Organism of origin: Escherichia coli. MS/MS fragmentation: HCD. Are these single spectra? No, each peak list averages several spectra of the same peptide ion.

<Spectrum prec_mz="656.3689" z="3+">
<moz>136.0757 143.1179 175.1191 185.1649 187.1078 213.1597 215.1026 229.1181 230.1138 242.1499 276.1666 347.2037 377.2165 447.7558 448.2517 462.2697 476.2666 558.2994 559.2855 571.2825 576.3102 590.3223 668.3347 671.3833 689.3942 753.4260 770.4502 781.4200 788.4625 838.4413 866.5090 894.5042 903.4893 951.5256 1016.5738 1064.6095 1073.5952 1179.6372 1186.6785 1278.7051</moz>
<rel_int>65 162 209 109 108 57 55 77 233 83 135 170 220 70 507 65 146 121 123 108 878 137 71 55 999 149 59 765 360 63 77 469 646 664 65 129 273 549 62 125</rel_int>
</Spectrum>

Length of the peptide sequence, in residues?
A total of 18 residues.

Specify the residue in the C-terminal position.
Arginine, symbol R.

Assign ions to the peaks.
y1 (175.1191), int(VL-CO) (185.1649), int(DV-CO) (187.1078), int(VL) (213.1597), int(DV) (215.1026), int(LD) (229.1181), int(QT) (230.1138), int(LQ) (242.1499), y2 (276.1666), y3 (347.2037), b8++ (447.7558), y4 (448.2517), b9++ (476.2666), y5-H2O (558.2994), y5-NH3 (559.2855), b5 (571.2825), y5 (576.3102), b11++ (590.3223), b6 (668.3347), y6-H2O (671.3833), y6 (689.3942), a7 (753.4260), y7-H2O (770.4502), b7 (781.4200), y7 (788.4625), a8 (866.5090), b8 (894.5042), y8 (903.4893), b9 (951.5256), y9 (1016.5738), b10 (1064.6095), y10 (1073.5952), b11 (1179.6372), y11 (1186.6785), b12 (1278.7051)

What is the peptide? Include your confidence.
DGIREPILGLDVLQTATR, probability 99%